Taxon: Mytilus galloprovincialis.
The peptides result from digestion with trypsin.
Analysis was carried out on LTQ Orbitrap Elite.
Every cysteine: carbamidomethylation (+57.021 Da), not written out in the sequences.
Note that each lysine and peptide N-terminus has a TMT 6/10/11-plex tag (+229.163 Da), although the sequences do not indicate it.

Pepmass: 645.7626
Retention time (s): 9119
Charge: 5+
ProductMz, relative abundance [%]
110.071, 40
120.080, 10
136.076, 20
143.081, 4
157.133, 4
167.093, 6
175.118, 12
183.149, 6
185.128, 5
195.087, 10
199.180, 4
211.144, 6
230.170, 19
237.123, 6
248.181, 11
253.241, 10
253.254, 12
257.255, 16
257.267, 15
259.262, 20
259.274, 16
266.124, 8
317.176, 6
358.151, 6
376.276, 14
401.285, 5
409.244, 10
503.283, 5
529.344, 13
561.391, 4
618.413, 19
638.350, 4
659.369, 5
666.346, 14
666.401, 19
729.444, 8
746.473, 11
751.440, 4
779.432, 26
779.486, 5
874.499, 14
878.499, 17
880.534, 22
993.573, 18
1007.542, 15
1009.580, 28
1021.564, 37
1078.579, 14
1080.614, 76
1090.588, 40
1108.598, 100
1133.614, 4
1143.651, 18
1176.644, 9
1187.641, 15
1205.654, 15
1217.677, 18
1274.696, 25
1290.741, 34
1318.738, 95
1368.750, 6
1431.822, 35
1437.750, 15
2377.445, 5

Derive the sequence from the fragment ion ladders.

The uncharged mass of the precursor at m/z 645.7626 (5+) is 3223.777 Da.

y ladder, read from the C-terminal end, beginning with water plus a proton (19.018):
y1 175.118: +156.100 = R
y3 401.285: +226.167 = a gap consistent with L/I + L/I
y4 529.344: +128.059 = Q
y5 666.401: +137.057 = H
y6 779.486: +113.085 = L/I
y7 880.534: +101.048 = T
y8 1009.580: +129.046 = E
y9 1080.614: +71.034 = A
y10 1217.677: +137.063 = H
y11 1274.696: +57.019 = G
y12 1437.750: +163.054 = Y
From the last y ion to the whole peptide (MH+): 1787.03 = an unread stretch

b ladder (N-terminus first), start = proton (1.007):
b? 874.499: +873.492 = an unread stretch
b? 1021.564: +147.065 = F
b? 1108.598: +87.034 = S
b? 1205.654: +97.056 = P
b? 1318.738: +113.084 = L/I
b? 1431.822: +113.084 = L/I

Joining the ladders at b 1431.822 and y 1437.750: 356.22 = an unread stretch

Putting the steps together: <gap 873.492>FSPLL<gap 356.22>YGHAETLHQ<gap 226.167>R. This is not a full sequence. L is written for L/I.

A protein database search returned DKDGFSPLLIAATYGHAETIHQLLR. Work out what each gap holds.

873.492: [TMT6plex]-DK[TMT6plex]DG, 873.496 by calculation
356.22: IAAT, 356.206 by calculation
226.167: LL, 226.168 by calculation
Total: 3223.776 Da calculated, 3223.777 Da from the precursor.

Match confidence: 99%
Fragment annotation: 110.071 -> imm(H), 120.080 -> imm(F), 136.076 -> imm(Y), 143.081 -> AA internal, 157.133 -> IA-CO internal, 167.093 -> GH-CO internal, 175.118 -> y1, 183.149 -> PL-CO internal, 185.128 -> IA internal, 195.087 -> GH internal, 211.144 -> PL internal, 230.170 -> whole tag, 266.124 -> HQ internal, 358.151 -> YGH internal, 401.285 -> y3, 409.244 -> b3^2+, 529.344 -> y4, 666.401 -> y5, 779.486 -> y6, 874.499 -> b4, 880.534 -> y7, 993.573 -> a5, 1009.580 -> y8, 1021.564 -> b5, 1080.614 -> y9, 1090.588 -> b6-H2O, 1108.598 -> b6, 1187.641 -> b7-H2O, 1205.654 -> b7, 1217.677 -> y10, 1274.696 -> y11, 1290.741 -> a8, 1318.738 -> b8, 1431.822 -> b9, 1437.750 -> y12